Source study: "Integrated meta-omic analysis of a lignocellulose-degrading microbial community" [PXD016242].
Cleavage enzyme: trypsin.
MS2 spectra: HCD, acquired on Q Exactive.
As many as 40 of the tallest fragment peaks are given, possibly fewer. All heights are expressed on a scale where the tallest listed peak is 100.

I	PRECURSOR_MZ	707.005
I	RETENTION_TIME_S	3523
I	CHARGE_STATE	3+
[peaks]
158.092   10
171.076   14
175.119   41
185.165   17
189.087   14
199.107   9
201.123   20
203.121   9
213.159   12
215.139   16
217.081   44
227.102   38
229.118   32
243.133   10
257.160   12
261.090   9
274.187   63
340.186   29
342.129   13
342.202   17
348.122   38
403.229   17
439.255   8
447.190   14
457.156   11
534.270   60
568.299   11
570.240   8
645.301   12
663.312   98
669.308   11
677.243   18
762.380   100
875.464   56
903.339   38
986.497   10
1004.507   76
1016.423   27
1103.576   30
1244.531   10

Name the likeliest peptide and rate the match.
TDMVDDPELVELVEMEVR (prob. 0.99)

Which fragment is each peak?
{"158.092": "y(1)-NH3", "175.119": "y(1)", "185.165": "internal LV-CO", "189.087": "a(2)", "199.107": "internal PE-CO", "201.123": "internal VE-CO", "213.159": "internal LV", "215.139": "internal EL-CO", "217.081": "b(2)", "227.102": "internal PE", "229.118": "internal VE", "243.133": "internal EL", "257.160": "y(2)-NH3", "261.090": "internal EM", "274.187": "y(2)", "340.186": "internal PEL", "342.129": "internal DPE", "342.202": "internal ELV", "348.122": "b(3)", "403.229": "y(3)", "439.255": "internal PELV", "447.190": "b(4)", "457.156": "internal DDPE", "534.270": "y(4)", "568.299": "internal PELVE", "645.301": "y(5)-H2O", "663.312": "y(5)", "677.243": "b(6)", "762.380": "y(6)", "875.464": "y(7)", "903.339": "b(8)", "986.497": "y(8)-H2O", "1004.507": "y(8)", "1016.423": "b(9)", "1103.576": "y(9)", "1244.531": "b(11)"}